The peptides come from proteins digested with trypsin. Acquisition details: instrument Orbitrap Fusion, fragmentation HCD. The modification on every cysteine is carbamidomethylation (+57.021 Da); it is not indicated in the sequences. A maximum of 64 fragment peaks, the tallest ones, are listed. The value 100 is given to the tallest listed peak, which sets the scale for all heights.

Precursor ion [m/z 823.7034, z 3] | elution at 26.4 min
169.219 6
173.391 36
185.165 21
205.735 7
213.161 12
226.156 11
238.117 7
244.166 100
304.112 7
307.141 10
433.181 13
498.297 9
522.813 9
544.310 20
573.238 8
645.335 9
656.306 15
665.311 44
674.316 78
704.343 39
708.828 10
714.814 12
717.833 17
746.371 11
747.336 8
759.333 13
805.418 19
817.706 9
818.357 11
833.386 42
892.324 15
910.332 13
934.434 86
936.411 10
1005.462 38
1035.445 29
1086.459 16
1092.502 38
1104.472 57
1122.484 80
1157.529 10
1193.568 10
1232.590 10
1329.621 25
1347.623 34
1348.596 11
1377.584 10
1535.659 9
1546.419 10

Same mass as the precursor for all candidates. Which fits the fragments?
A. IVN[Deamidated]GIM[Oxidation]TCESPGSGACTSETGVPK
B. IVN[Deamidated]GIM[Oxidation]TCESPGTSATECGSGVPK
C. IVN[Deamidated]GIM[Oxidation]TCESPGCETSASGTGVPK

Final answer: B, IVN[Deamidated]GIM[Oxidation]TCESPGTSATECGSGVPK.

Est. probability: 95%
Fragment assignments: y2 = 244.17, y9 = 934.43, b10 = 1122.48, y14²⁺ = 674.32, b10-H2O = 1104.47, y14-H2O²⁺ = 665.31, y8 = 833.39, y7 = 704.34, y10 = 1005.46, y11 = 1092.50, y14 = 1347.62, b9 = 1035.45, y14-H2O = 1329.62, a2 = 185.17, y6 = 544.31, y15²⁺ = 717.83, b2 = 213.16, y2-H2O = 226.16, b7 = 746.37, y12 = 1193.57, y15-H2O²⁺ = 708.83, b6 = 645.34, b15 = 1535.66, precursor-H2O³⁺ = 817.71, b5 = 498.30